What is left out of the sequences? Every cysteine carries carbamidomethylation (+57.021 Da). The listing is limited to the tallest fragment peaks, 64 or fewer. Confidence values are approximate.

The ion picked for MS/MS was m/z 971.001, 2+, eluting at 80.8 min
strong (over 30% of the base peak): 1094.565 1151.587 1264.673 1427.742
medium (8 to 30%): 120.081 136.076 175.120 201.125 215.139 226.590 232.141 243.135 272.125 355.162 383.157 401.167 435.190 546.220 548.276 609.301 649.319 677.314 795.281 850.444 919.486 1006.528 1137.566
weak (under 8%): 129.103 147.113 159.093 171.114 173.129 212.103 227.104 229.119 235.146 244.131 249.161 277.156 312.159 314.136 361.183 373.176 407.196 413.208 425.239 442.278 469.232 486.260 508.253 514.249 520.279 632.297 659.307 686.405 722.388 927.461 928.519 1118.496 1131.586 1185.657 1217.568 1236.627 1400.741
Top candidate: IEN(+0.98)GVYLGPFGALTFEGR
Match probability: 95%
Chemical formula: C90H133N21O27 | Theoretical neutral mass: 1939.9680 Da | Matched intensity: 60% | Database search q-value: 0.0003 | Observed mass: 1939.987 Da | Residues whose order the peaks leave open: I1-E2, N3-V5, P9-F10, G11-A12
Fragment annotation:
m/z 120.081: imm F
m/z 136.076: imm Y
m/z 171.114: int LG
m/z 175.120: y1
m/z 215.139: a2
m/z 232.141: y2
m/z 243.135: b2
m/z 249.161: int YL-CO
m/z 272.125: int N(+0.98)GV
m/z 277.156: int YL
m/z 361.183: y3
m/z 401.167: int EN(+0.98)GV
m/z 435.190: int N(+0.98)GVY
m/z 486.260: a5
m/z 508.253: y4
m/z 514.249: b5
m/z 609.301: y5
m/z 649.319: a6
m/z 659.307: b6-H2O
m/z 677.314: b6
m/z 722.388: y6
m/z 850.444: y8
m/z 1094.565: y10
m/z 1151.587: y11
m/z 1264.673: y12
m/z 1427.742: y13

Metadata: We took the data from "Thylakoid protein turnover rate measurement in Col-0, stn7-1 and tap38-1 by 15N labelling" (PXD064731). This sample is of Arabidopsis thaliana origin. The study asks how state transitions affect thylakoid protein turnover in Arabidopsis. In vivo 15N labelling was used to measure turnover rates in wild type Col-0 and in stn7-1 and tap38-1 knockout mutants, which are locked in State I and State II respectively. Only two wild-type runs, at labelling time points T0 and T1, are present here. The sample: strain: Col-0; genotype: wild type; treatment: 15N metabolic labelling. Proteolysis was carried out with trypsin. The instrument in this experiment was Orbitrap Exploris 240; ions were fragmented by HCD.